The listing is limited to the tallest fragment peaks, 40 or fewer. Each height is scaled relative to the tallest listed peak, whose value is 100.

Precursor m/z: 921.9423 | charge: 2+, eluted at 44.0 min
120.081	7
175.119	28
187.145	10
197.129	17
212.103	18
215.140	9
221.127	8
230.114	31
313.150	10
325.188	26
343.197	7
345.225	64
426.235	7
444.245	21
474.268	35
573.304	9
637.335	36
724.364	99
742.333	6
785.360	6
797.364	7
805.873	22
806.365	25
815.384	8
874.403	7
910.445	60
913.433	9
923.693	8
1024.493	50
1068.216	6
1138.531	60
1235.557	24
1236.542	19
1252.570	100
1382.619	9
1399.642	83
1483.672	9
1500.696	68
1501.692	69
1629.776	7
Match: LTQTFNNNWSYEGLR
P(correct): 99%
Runners-up: none in contention
Calculated monoisotopic mass: 1841.8697 Da
Cleavages seen: 12 of 14
Precursor neutral mass: 1841.870 Da
Identified fragments:
imm. F 120.081
y(1) 175.119
a(2) 187.145
b(2)-H2O 197.129
int(TQ-H2O) 212.103
b(2) 215.140
int(TQ) 230.114
b(3)-H2O 325.188
b(3) 343.197
y(3) 345.225
b(4)-H2O 426.235
b(4) 444.245
y(4) 474.268
b(5)-H2O 573.304
y(5) 637.335
y(6) 724.364
y(12)-NH3 2+ 742.333
y(13)-H2O 2+ 805.873
y(13)-NH3 2+ 806.365
y(7) 910.445
p-NH3 2+ 913.433
y(8) 1024.493
y(9) 1138.531
y(10)-NH3 1235.557
y(10) 1252.570
y(11)-NH3 1382.619
y(11) 1399.642
y(12)-NH3 1483.672
y(12) 1500.696
y(12) isotope 1501.692

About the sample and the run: Taxonomy: Homo sapiens. The fragmentation method was HCD.